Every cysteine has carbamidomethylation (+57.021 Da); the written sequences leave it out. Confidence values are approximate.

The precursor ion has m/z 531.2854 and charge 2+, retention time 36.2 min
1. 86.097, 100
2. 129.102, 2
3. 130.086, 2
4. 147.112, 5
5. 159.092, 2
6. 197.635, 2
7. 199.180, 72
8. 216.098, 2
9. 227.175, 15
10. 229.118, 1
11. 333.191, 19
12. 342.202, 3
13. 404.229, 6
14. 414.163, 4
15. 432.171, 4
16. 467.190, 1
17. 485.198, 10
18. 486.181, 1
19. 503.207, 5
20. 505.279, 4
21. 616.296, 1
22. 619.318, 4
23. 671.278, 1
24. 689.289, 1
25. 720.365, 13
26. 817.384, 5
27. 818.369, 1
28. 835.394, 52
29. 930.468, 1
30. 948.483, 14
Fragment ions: y1 +K = 147.112; y2 +W = 333.191; y3 +A = 404.229; y4 +T = 505.279; y5 +N = 619.318; y6 +T = 720.365; y7 +D = 835.394; y8 +L = 948.483; b2 +LL = 227.175; b3 +D = 342.202; y1-H2O = 129.102; y1-NH3 = 130.086; y7-H2O = 817.384; y7-NH3 = 818.369; y8-H2O = 930.468; a2 = 199.180; int TN = 216.098; int LD = 229.118; int DTNT = 432.171; imm. L/I = 86.097; imm. W = 159.092
Match: LLDTNTAWK
Assignment confidence: confident, 99%
Molecular formula: C48H76N12O15; Monoisotopic mass: 1060.5553 Da; Explained intensity: 93%; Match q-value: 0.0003; Measured neutral mass: 1060.556 Da; Order taken from the database: none

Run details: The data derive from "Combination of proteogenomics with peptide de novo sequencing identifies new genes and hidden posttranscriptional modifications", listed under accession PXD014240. The origin of the sample is Sordaria macrospora. Sample conditions: strain: R19027 (wild type); genotype: wild type; genome: PRJNA391581; material: mycelium; time: 7 days; medium: BMM liquid medium; method: trypsin digestion, pH 8. Proteins were subjected to digestion with trypsin.